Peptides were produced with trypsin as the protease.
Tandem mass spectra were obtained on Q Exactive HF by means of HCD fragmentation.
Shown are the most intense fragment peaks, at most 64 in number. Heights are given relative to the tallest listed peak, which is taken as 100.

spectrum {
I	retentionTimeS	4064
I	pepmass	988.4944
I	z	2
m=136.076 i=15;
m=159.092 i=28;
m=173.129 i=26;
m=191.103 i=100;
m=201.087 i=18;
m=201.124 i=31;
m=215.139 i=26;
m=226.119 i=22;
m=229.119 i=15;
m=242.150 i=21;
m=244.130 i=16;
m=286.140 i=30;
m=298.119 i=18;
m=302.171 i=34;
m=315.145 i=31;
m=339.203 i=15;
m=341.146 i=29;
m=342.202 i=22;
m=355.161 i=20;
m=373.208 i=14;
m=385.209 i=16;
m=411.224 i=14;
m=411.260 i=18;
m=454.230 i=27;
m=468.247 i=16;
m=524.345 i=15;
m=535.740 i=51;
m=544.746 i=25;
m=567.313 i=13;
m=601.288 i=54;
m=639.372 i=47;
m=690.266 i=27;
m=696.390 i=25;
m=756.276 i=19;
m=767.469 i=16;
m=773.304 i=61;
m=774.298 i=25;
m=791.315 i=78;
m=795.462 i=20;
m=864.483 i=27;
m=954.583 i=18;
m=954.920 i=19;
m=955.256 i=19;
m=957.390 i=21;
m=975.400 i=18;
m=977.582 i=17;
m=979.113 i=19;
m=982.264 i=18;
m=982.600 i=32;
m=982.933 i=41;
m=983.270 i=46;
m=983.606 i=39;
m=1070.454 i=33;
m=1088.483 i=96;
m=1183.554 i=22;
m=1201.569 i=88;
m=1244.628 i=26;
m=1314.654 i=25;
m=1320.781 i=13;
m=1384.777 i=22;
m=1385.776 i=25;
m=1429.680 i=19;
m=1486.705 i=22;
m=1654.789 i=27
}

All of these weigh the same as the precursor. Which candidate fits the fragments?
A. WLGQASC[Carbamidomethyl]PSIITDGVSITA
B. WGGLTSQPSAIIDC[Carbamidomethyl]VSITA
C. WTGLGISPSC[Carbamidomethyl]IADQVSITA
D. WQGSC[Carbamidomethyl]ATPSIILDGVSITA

Option D, WQGSC[Carbamidomethyl]ATPSIILDGVSITA. Ion types: b and y; matched: 4 for A, 2 for B, 2 for C and 10 for D.

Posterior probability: 0.99
Explained peaks:
159.092: immonium W
173.129: internal SI-CO
191.103: y2
201.124: internal SI
215.139: internal IT
226.119: internal GVS-H2O
229.119: internal LD
244.130: internal GVS
286.140: internal TPS
298.119: b2-NH3
302.171: internal SIT
315.145: b2
342.202: internal ILD
373.208: y4-H2O
385.209: internal LDGV
411.260: internal PSII
524.345: internal PSIIL
639.372: internal PSIILD
690.266: b6
773.304: b7-H2O
791.315: b7
957.390: b9-H2O
975.400: b9
1088.483: b10
1183.554: b11-H2O
1201.569: b11
1314.654: b12
1429.680: b13
1486.705: b14
1654.789: b16-H2O